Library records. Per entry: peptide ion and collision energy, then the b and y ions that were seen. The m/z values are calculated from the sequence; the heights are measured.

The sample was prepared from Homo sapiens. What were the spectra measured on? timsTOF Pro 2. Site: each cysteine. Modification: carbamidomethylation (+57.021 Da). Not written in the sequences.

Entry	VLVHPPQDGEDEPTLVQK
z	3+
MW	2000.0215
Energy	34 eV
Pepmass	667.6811
343.216 9999 = y6²⁺;
374.240 6225 = y3;
449.287 9057 = b4;
487.324 3300 = y4;
588.372 5942 = y5;
643.393 8398 = b6;
685.424 9525 = y6;
771.451 5942 = b7;
776.878 8681 = y14²⁺;
814.467 3962 = y7;
886.478 3396 = b8;
929.494 6415 = y8;
943.500 5566 = b9;
1187.569 1792 = b11;
1316.612 2641 = b12;
1552.749 2170 = y14

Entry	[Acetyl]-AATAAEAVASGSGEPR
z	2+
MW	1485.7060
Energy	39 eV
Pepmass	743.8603
272.172 789 = y2;
286.140 9823 = b3;
357.177 9999 = b4;
428.214 6928 = b5;
458.236 3596 = y4;
557.257 6401 = b6;
602.289 7631 = y6;
628.294 7104 = b7;
689.321 8158 = y7;
727.362 4824 = b8;
760.358 5175 = y8;
859.427 8070 = y9;
930.464 4912 = y10;
1059.506 2018 = y11;
1130.544 3859 = y12;
1201.581 5000 = y13

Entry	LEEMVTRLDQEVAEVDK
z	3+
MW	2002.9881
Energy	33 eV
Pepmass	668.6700
243.134 6015 = b2;
262.140 8910 = y2;
361.208 6811 = y3;
372.177 5942 = b3;
490.251 7245 = y4;
503.217 3332 = b4;
561.288 5073 = y5;
651.338 6450 = y11²⁺;
660.356 5288 = y6;
701.862 1522 = y12²⁺;
751.396 5507 = y13²⁺;
789.399 4638 = y7;
816.917 9999 = y14²⁺;
859.434 2536 = b7;
881.438 7900 = y15²⁺;
917.457 652 = y8;
945.959 3479 = y16²⁺;
1032.484 3984 = y9;
1087.545 3261 = b9

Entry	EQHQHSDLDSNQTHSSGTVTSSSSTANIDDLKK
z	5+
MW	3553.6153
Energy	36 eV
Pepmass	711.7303
258.108 4924 = b2;
275.208 4030 = y2;
374.162 2910 = b6²⁺;
388.292 4104 = y3;
395.167 2462 = b3;
423.240 7387 = y7²⁺;
431.676 6415 = b7²⁺;
458.759 7460 = y8²⁺;
488.218 6342 = b8²⁺;
503.319 5151 = y4;
509.282 5000 = y9²⁺;
523.226 5746 = b4;
545.731 2837 = b9²⁺;
552.798 9999 = y10²⁺;
596.314 7460 = y11²⁺;
618.346 1791 = y5;
639.830 9403 = y12²⁺;
646.269 3879 = b11²⁺;
660.285 821 = b5;
710.298 3432 = b12²⁺;
731.430 4924 = y6;
747.317 4179 = b6;
845.473 6865 = y7;
862.344 4179 = b7;
916.510 5449 = y8;
949.471 5673 = y19²⁺;
995.418 4477 = b18²⁺;
1017.557 3208 = y9;
1044.952 4775 = b19²⁺;
1090.455 4775 = b9;
1104.589 6342 = y10;
1182.508 6342 = b22²⁺;
1191.622 7685 = y11

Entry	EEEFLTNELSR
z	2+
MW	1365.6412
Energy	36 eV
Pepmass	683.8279
259.092 9721 = b2;
262.151 2333 = y2;
375.235 3667 = y3;
388.135 5668 = b3;
504.278 3444 = y4;
535.203 3999 = b4;
618.321 6332 = y5;
648.288 3000 = b5;
719.368 8944 = y6;
749.335 3110 = b6;
832.452 9999 = y7;
863.378 1111 = b7;
979.521 8168 = y8;
1108.563 1777 = y9;
1237.606 1111 = y10

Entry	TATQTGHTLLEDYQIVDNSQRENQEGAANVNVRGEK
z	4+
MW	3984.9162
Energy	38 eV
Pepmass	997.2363
697.326 7602 = b7;
716.341 6611 = b13²⁺;
780.370 9501 = b14²⁺;
801.458 1817 = y7;
836.912 6694 = b15²⁺;
915.501 4213 = y8;
986.538 3056 = y9;
993.491 9999 = y18²⁺;
1000.982 2231 = b18²⁺;
1024.542 992 = b10;
1108.026 7270 = y20²⁺;
1108.527 3884 = b20²⁺;
1153.585 4296 = b11;
1214.102 3884 = y22²⁺;
1251.099 6113 = b22²⁺;
1268.612 1736 = b12;
1278.131 5786 = y23²⁺;
1431.675 1736 = b13;
1436.671 2644 = b25²⁺

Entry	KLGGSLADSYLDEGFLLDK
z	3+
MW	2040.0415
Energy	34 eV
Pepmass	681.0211
262.140 2707 = y2;
375.224 9999 = y3;
443.261 3383 = b5;
488.308 1578 = y4;
496.756 9174 = b10²⁺;
556.345 7743 = b6;
675.333 3308 = b13²⁺;
692.398 3308 = y6;
742.409 2481 = b8;
821.440 3984 = y7;
829.441 4135 = b9;
936.467 4736 = y8;
992.505 752 = b10;
1212.615 827 = y10;
1485.711 1880 = y13